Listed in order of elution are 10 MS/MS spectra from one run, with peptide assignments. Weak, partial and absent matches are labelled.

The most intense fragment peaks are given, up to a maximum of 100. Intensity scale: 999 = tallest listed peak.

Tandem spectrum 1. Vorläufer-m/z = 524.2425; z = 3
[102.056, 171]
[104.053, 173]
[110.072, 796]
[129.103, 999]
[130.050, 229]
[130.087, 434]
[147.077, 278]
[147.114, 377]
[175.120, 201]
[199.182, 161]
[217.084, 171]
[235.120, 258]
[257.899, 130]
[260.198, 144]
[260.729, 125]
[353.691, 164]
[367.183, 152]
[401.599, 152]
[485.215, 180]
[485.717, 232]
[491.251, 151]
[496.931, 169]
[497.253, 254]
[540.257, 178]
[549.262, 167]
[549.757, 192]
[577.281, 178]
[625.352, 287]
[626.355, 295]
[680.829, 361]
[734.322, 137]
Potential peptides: unknown

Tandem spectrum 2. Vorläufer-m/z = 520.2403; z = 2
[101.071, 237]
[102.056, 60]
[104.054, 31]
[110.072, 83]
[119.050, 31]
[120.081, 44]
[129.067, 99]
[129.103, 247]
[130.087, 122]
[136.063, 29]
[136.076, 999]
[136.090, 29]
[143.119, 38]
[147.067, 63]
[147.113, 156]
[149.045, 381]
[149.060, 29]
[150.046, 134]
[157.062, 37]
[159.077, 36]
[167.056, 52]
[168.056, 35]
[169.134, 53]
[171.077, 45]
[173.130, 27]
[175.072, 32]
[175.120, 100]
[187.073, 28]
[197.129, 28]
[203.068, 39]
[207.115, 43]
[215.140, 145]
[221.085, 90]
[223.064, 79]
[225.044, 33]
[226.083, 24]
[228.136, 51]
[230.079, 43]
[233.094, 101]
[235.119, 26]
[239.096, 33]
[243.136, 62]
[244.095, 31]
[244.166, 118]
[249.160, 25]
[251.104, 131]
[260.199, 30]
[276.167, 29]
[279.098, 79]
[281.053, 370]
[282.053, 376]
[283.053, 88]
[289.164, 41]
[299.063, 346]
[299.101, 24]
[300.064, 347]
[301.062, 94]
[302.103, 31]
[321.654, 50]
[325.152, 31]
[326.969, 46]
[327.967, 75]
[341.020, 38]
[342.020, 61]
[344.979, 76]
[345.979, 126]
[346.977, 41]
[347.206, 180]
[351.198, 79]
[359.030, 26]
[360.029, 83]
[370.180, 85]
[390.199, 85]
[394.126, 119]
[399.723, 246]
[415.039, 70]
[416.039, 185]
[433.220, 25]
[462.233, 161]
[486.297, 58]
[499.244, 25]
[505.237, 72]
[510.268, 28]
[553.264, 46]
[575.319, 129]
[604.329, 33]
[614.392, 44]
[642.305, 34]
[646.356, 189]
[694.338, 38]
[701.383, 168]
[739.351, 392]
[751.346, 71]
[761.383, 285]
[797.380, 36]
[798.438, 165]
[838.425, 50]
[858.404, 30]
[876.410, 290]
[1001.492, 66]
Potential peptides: no confident match

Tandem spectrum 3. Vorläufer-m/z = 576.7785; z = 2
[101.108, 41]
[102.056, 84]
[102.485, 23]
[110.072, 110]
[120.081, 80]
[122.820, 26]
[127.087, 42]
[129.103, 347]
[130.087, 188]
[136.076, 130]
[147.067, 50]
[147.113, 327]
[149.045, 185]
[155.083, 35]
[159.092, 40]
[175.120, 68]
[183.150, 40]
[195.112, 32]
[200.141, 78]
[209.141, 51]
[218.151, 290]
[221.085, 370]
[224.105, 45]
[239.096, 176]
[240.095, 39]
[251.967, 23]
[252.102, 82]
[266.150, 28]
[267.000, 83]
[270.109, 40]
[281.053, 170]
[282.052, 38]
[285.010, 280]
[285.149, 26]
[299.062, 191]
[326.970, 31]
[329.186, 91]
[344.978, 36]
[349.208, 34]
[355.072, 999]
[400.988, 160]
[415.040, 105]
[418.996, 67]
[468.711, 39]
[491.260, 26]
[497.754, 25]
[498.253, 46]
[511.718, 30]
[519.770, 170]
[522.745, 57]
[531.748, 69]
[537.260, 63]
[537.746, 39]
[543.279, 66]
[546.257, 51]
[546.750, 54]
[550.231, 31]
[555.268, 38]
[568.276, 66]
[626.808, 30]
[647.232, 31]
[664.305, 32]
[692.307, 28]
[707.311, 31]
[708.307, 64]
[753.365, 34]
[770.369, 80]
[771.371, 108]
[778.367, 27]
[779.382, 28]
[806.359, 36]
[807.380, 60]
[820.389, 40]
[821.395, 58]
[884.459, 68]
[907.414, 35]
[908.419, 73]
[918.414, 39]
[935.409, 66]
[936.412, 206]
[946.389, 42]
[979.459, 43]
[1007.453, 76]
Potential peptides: {"KSSASSNSADAK": "55%"}
Labelled peaks:
| m/z | ion |
|---|---|
| 129.10 | y1-H2O |
| 147.11 | y1 |
| 218.15 | y2 |
| 130.09 | y1-NH3 |
| 200.14 | y2-H2O |
| 935.41 | b10 |
| 101.11 | a1 |
| 820.39 | b9 |
| 907.41 | a10 |

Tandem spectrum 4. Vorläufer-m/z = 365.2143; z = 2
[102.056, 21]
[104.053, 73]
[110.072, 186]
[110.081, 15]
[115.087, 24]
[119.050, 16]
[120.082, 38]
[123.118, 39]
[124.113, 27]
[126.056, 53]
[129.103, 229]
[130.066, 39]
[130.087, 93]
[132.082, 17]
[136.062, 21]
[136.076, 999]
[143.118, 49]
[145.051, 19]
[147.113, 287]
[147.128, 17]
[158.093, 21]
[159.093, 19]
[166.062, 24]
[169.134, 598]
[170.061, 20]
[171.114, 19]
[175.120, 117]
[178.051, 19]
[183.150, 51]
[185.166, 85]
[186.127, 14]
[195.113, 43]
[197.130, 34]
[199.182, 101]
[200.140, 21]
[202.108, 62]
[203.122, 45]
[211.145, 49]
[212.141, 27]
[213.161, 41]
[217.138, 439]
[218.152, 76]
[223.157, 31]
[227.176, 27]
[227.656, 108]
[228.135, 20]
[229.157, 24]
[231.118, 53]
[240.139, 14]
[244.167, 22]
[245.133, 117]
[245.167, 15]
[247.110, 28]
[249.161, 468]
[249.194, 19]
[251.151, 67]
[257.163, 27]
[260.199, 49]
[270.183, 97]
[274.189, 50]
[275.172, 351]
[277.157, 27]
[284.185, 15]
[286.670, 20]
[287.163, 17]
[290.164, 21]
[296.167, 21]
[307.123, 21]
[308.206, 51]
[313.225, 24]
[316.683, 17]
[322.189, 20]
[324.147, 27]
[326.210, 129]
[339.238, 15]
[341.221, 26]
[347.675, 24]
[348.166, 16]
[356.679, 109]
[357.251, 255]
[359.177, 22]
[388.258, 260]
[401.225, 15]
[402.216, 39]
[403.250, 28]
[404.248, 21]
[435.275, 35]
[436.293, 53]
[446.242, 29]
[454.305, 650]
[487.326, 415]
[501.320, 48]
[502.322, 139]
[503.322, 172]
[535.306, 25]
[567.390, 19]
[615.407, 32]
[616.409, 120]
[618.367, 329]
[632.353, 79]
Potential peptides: no confident match

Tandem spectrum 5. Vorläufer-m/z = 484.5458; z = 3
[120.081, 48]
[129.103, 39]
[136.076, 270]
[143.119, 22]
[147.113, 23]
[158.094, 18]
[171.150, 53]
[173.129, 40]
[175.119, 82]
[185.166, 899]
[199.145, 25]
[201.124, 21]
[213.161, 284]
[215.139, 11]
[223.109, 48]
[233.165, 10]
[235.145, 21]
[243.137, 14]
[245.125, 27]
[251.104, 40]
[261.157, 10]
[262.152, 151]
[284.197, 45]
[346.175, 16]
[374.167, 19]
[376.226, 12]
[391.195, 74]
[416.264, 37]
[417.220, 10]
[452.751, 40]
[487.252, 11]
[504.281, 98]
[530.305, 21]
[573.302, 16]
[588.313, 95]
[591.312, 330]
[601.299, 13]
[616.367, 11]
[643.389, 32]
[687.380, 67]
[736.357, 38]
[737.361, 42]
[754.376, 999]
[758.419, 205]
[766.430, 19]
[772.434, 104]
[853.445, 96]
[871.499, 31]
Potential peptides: {"AHDM[Oxidation]QAYDLESR": "60%"}
Labelled peaks:
| m/z | ion |
|---|---|
| 136.08 | imm Y |
| 262.15 | y2 |
| 504.28 | y4 |
| 175.12 | y1 |
| 391.20 | y3 |
| 245.13 | y2-NH3 |
| 374.17 | y3-NH3 |
| 158.09 | y1-NH3 |
| 601.30 | y5-H2O |
| 487.25 | y4-NH3 |

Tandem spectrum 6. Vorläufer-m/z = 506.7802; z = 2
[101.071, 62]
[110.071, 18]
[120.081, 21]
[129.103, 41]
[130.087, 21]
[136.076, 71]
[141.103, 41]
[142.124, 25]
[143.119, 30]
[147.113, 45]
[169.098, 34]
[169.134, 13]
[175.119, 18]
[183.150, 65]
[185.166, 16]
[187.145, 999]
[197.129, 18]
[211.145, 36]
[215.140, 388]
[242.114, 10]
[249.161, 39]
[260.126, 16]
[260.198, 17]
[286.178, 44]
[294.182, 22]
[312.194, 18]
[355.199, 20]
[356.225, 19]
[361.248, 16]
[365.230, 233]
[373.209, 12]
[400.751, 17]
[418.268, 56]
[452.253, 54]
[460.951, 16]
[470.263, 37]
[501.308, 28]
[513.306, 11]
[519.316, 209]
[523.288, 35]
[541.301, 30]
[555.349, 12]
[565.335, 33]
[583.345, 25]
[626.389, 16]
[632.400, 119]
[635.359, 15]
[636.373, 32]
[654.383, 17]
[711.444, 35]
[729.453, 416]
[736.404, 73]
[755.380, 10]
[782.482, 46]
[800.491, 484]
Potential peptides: {"YITSPIYR": "30%"}
Labelled peaks:
| m/z | ion |
|---|---|
| 736.40 | y6 |
| 136.08 | imm Y |
| 249.16 | a2 |
| 175.12 | y1 |
| 635.36 | y5 |

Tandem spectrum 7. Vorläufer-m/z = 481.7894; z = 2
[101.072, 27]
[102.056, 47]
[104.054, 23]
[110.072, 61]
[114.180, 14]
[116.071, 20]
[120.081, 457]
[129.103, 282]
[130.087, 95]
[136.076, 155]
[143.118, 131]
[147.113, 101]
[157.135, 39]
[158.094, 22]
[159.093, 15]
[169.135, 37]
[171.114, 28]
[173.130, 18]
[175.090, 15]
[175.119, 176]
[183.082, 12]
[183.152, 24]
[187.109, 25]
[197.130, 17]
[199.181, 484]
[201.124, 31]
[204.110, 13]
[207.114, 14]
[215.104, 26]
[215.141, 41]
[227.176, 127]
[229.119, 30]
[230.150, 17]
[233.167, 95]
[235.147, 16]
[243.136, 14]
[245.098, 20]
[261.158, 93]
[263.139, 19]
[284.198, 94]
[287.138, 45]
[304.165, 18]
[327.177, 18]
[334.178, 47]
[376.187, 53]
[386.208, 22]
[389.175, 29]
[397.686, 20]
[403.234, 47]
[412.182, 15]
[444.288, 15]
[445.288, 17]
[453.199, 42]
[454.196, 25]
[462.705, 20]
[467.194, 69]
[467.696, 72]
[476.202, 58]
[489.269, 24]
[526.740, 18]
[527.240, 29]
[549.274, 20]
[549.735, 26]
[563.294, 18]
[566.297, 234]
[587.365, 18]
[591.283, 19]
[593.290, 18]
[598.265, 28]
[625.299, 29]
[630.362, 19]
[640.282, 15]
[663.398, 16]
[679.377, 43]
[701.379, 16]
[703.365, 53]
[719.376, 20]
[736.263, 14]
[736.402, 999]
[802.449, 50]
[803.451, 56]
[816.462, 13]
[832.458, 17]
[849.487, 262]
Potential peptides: {"ILGIYVER": "98%"}
Chemical formula: C45H75N11O12
Intensity explained: 55%
From protein: Iron-sulfur cluster assembly factor IBA57, mitochondrial (IBA57, P47158)
Protein positions: 259-266
Labelled peaks:
| m/z | ion |
|---|---|
| 736.40 | y6 |
| 199.18 | a2 |
| 849.49 | y7 |
| 566.30 | y4 |
| 175.12 | y1 |
| 136.08 | imm Y |
| 143.12 | int. LG-CO |
| 227.18 | b2 |
| 284.20 | b3 |
| 102.06 | imm E |
| 334.18 | int. GIY |
| 403.23 | y3 |
| 287.14 | y2-NH3 |
| 679.38 | y5 |
| 201.12 | int. VE-CO |
| 229.12 | int. VE |
| 171.11 | int. LG |
| 386.21 | y3-NH3 |
| 158.09 | y1-NH3 |
| 549.27 | y4-NH3 |
| 719.38 | y6-NH3 |
| 263.14 | int. YV |
| 304.17 | y2 |
| 832.46 | y7-NH3 |
| 235.15 | int. YV-CO |

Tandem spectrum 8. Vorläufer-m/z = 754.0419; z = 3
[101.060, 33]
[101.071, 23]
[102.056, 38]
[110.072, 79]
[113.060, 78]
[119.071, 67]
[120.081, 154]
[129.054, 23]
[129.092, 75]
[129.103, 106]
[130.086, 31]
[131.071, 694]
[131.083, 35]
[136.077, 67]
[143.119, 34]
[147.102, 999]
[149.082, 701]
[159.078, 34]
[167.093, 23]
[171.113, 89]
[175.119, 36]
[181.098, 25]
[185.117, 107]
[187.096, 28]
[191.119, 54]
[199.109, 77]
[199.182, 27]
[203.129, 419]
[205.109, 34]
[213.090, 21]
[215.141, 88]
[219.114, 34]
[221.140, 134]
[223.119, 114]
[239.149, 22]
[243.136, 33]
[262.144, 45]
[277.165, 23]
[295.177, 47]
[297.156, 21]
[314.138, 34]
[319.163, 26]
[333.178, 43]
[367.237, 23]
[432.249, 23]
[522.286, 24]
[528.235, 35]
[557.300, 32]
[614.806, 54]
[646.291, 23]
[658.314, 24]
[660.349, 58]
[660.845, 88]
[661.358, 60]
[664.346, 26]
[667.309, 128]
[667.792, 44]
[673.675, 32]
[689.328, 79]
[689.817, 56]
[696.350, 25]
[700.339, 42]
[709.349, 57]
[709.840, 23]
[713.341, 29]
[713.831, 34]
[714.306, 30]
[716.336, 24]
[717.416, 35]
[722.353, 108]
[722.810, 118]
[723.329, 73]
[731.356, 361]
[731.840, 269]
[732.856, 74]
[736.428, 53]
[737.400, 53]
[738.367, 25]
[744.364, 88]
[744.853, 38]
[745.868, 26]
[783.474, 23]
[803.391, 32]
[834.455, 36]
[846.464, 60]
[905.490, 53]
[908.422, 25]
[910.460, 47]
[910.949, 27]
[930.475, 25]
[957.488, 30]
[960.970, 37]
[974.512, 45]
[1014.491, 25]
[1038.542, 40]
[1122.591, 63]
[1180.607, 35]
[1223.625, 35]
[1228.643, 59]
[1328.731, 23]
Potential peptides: none found

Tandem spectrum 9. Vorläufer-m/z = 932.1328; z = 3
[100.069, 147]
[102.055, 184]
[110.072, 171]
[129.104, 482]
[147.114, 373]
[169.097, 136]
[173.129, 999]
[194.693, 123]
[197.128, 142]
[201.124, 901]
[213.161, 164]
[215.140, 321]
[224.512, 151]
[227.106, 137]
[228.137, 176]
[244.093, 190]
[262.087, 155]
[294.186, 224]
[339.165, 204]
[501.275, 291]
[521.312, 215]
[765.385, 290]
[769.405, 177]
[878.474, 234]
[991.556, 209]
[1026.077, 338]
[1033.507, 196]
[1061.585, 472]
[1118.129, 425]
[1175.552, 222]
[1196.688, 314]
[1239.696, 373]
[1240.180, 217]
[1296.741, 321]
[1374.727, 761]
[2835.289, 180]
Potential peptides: {"ELNENELDTAKYPTGQLIEDVGAFK": "90%"}
Chemical formula: C123H192N30O44
Intensity explained: 36%
From protein: A-factor-processing enzyme (STE23, Q06010)
Protein positions: 973-997
Labelled peaks:
| m/z | ion |
|---|---|
| 1374.73 | y13 |
| 129.10 | y1-H2O |
| 147.11 | y1 |
| 215.14 | a2 |
| 765.39 | y7 |
| 878.47 | y8 |
| 294.19 | y2 |
| 521.31 | y5 |
| 991.56 | y9 |
| 339.17 | b3-H2O |
| 102.06 | a1 |
| 769.41 | y14++ |
| 228.14 | int. VGA |

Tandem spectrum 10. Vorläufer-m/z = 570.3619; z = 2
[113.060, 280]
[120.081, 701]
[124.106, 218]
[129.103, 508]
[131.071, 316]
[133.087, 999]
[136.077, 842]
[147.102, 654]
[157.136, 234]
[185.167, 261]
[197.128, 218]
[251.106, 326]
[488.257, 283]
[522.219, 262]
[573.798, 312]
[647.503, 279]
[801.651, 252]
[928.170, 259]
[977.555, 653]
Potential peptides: no reliable match

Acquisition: The sample derives from Saccharomyces cerevisiae. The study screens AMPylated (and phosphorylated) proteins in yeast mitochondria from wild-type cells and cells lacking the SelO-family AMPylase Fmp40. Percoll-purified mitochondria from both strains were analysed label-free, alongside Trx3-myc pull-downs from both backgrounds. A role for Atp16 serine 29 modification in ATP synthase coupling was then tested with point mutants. The sample was digested using trypsin. Fragmented by HCD.